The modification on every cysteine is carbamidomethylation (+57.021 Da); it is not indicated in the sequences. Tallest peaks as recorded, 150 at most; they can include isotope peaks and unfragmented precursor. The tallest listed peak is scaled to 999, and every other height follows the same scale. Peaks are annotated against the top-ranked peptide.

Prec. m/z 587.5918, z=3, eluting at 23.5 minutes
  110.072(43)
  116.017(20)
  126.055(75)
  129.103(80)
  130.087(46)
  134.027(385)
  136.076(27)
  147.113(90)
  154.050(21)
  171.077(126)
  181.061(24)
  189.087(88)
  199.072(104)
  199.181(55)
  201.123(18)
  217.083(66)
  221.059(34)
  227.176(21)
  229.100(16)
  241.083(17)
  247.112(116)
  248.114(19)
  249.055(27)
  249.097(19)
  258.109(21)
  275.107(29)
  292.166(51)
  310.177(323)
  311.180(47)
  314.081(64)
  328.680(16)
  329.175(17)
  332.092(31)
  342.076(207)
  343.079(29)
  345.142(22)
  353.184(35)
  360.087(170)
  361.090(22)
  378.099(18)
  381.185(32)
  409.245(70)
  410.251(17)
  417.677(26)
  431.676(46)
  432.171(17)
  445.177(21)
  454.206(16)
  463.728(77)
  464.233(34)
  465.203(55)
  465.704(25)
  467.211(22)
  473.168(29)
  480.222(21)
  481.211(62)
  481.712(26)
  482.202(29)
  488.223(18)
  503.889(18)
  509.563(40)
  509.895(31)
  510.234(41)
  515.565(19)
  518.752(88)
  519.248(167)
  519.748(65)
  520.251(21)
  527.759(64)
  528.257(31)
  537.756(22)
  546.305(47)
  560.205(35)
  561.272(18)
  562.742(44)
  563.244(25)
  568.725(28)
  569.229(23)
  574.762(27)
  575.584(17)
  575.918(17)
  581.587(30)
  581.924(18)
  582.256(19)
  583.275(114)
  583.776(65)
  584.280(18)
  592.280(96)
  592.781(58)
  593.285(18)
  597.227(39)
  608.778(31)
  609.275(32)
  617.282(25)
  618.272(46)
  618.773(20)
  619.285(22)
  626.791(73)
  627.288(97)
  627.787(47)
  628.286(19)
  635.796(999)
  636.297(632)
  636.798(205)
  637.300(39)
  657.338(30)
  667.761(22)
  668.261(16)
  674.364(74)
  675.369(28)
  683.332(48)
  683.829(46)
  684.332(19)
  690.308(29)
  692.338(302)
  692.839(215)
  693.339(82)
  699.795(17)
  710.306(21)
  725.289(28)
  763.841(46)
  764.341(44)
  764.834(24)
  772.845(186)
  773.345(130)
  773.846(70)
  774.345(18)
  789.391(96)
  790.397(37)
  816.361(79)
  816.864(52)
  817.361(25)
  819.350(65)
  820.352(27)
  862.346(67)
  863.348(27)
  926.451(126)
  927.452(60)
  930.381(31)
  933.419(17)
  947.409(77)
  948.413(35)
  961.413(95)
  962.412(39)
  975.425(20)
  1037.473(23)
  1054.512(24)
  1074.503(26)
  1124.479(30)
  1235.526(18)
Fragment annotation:
y1+ +K	147.113
y2+ +Y	310.177
y3+ +V	409.245
y4+ +H	546.305
y5+ +Q	674.364
y6+ +D	789.391
y7+ +H	926.451
y7++	463.728
y8+ +Q	1054.512
y8++	527.759
y9++ +E	592.280
y10++ +S	635.796
y11++ +L	692.338
b2+ +ES	217.083
y1-H2O+	129.103
y1-NH3+	130.087
y2-H2O+	292.166
y5-NH3+	657.338
y5-NH3++	329.175
y8-NH3+	1037.473
y8-H2O++	518.752
y8-NH3++	519.248
y9-H2O++	583.275
y10-H2O++	626.791
y10-NH3++	627.288
y11-H2O++	683.332
y12-NH3++	763.841
b2-H2O+	199.072
b11-NH3++	667.761
a2+	189.087
parent-NH3+++	581.587
int LS	201.123
int EQ	258.109
int SEQ	345.142
int DQHV	480.222
int SEQH	482.202
int QHVY	528.257
Imm-H	110.072
Imm-Y	136.076
y2+ 13C	311.180
y3+ 13C	410.251
y7++ 13C	464.233
y8-NH3++ 13C	519.748
y8-NH3++ 13C2	520.251
parent-NH3+++ 13C	581.924
parent-NH3+++ 13C2	582.256
y9-H2O++ 13C	583.776
y9-H2O++ 13C2	584.280
y9++ 13C	592.781
y9++ 13C2	593.285
y10-NH3++ 13C	627.787
y10-NH3++ 13C2	628.286
y10++ 13C	636.297
y10++ 13C2	636.798
y10++ 13C3	637.300
b11-NH3++ 13C	668.261
y5+ 13C	675.369
y11-H2O++ 13C	683.829
y11-H2O++ 13C2	684.332
y11++ 13C	692.839
y11++ 13C2	693.339
y12-NH3++ 13C	764.341
y6+ 13C	790.397
y7+ 13C	927.452
Peptide: ESCLSEQHDQHVYK picked at isotope +1 [very likely, 90%]
PTMs: only the fixed ones
Intensity explained: 59%
Bond coverage: 12 of 13
Protein's organism: Homo sapiens
Measured neutral mass: 1759.754 Da (M+1 peak)
Order not shown by the fragments: E1-S2

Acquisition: The sample is from Homo sapiens. How were the ions fragmented? By HCD.